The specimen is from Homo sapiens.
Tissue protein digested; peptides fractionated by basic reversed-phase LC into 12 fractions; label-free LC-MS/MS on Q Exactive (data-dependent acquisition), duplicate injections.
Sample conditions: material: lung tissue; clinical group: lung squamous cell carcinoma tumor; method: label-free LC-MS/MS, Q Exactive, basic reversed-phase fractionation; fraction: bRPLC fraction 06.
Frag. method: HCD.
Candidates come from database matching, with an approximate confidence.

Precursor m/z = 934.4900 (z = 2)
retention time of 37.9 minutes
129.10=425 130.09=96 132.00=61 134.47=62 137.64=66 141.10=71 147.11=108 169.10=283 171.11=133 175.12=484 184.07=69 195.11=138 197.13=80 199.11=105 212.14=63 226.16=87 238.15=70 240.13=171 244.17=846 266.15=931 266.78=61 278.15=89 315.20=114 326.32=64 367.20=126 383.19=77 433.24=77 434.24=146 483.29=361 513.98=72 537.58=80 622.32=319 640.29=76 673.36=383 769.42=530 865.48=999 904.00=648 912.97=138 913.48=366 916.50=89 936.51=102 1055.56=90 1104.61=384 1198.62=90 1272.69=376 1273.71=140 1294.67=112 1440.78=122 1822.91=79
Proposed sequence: (+43.01)-WTPPAPAPAAPPSTPAAPK (prob. 99%)
PTMs: carbamylation on the N-terminus
Formula: C87H130N22O24
Theoretical neutral mass: 1866.9628 Da
Error: +1.4 ppm
Matched intensity: 57%
Cleavages seen: 10 of 18
Precursor neutral mass: 1866.965 Da
Residues the ladder does not order: W1-T2, P4-A5, P6-A7, P8-A9, P11-T14, P15-A16
Peak annotations: y9 865.48, int. PPA 266.15, y2 244.17, y17^2+ 769.42, y1-H2O 129.10, y12 1104.61, y14 1272.69, y5 483.29, int. APA 240.13, int. PPAPA 434.24, int. TPPA 367.20, y16 1440.78, y3 315.20, y1 147.11, y10 936.51, y1-NH3 130.09, y2-H2O 226.16, y9^2+ 433.24, int. PPST 383.19